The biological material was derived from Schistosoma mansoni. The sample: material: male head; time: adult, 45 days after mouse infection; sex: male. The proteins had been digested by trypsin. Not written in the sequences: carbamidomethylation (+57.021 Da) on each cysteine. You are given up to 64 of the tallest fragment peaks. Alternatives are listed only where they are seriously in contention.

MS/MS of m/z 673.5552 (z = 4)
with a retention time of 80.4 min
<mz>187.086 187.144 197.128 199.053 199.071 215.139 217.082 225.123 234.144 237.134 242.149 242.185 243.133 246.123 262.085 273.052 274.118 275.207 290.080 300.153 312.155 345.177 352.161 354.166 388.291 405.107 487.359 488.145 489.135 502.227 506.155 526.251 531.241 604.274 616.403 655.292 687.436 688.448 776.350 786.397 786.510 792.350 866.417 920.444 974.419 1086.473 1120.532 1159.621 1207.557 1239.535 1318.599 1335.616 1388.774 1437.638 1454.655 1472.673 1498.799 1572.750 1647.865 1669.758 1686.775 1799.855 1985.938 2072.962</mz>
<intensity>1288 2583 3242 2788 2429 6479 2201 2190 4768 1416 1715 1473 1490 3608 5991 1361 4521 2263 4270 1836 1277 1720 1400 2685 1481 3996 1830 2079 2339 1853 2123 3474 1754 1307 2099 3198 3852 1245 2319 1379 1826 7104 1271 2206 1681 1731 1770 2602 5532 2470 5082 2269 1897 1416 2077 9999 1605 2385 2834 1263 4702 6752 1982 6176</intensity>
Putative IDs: {"CEDTISWLDVHQSAEKHEYESK": "99%"}
Modifications: only the fixed ones | Mass error: -0.1 ppm | Intensity explained: 65% | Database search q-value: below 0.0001 | Order not shown by the fragments: C1-E2, D9-V10, A14-E15, Y19-E20, S21-K22
Identified fragments: [(187.144, "internal TI-CO"), (197.128, "internal TI-H2O"), (199.071, "internal DT-H2O"), (215.139, "internal TI"), (217.082, "internal DT"), (234.144, "y2"), (237.134, "internal VH"), (246.123, "internal SW-CO"), (262.085, "a2"), (274.118, "internal SW"), (290.080, "b2"), (345.177, "y3-H2O"), (352.161, "internal DVH"), (405.107, "b3"), (488.145, "b4-H2O"), (502.227, "internal SWLD"), (506.155, "b4"), (526.251, "y4"), (655.292, "y5"), (792.350, "y6"), (920.444, "y7"), (1120.532, "y9"), (1207.557, "y10"), (1318.599, "y11-NH3"), (1335.616, "y11"), (1454.655, "y12-H2O"), (1472.673, "y12"), (1686.775, "y14"), (1799.855, "y15"), (1985.938, "y16"), (2072.962, "y17")]
Apparently also in the isolation window: ELEMQTKDEEVAEVLKK (3+), giving b2 243.133, y2 275.207, y3 388.291, y4 487.359, y5 616.403, y6 687.436, y7 786.510, y10 1159.621, y14 1647.865